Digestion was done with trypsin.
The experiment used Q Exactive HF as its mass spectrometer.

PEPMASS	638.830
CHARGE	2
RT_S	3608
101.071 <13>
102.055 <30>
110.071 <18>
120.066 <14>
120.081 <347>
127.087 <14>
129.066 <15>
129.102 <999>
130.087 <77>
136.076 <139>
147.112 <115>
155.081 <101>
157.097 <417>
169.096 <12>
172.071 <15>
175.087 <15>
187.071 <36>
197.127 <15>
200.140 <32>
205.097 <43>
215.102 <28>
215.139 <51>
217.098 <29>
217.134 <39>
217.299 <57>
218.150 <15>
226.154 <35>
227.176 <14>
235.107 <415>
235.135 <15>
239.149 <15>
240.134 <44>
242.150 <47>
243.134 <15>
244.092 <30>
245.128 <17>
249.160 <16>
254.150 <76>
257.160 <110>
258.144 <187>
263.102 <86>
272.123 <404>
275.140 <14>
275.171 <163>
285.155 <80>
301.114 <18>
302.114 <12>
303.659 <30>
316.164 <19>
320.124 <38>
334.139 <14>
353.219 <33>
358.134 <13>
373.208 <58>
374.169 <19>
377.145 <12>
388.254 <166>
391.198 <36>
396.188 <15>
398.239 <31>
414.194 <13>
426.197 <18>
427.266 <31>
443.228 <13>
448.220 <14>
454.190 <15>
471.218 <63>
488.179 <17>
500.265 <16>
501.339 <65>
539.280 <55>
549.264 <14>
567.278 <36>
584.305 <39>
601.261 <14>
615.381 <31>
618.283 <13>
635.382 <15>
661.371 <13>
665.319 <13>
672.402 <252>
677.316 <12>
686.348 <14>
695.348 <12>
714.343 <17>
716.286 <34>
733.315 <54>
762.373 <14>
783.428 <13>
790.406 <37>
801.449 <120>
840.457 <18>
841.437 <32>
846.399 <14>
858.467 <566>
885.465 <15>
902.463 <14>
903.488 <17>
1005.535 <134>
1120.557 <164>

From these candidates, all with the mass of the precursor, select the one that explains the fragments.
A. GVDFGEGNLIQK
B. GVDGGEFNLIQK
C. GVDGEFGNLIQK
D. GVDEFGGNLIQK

A, which is GVDFGEGNLIQK. Matched b and y ions by option: 12 for A, 9 for B, 10 for C and 10 for D.

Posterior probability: 99%
Peak identities: immonium Q at 101.071, immonium E at 102.055, immonium F at 120.081, a2 at 129.102, y1-17 at 130.087, y1 at 147.112, b2 at 157.097, int(GN) at 172.071, int(GE) at 187.071, int(FG) at 205.097, int(VD) at 215.102, int(LI) at 227.176, int(DF-28) at 235.107, int(IQ) at 242.150, int(GEG) at 244.092, y2-18 at 257.160, y2-17 at 258.144, int(DF) at 263.102, b3 at 272.123, y2 at 275.171, int(GNL) at 285.155, int(EGN) at 301.114, int(DFG) at 320.124, int(FGE) at 334.139, int(GEGN) at 358.134, y3 at 388.254, int(GNLI) at 398.239, int(EGNL) at 414.194, y4 at 501.339, y5 at 615.381, y6 at 672.402, y7-18 at 783.428, y7 at 801.449, y8-18 at 840.457, y8-17 at 841.437, y8 at 858.467, y9 at 1005.535, y10 at 1120.557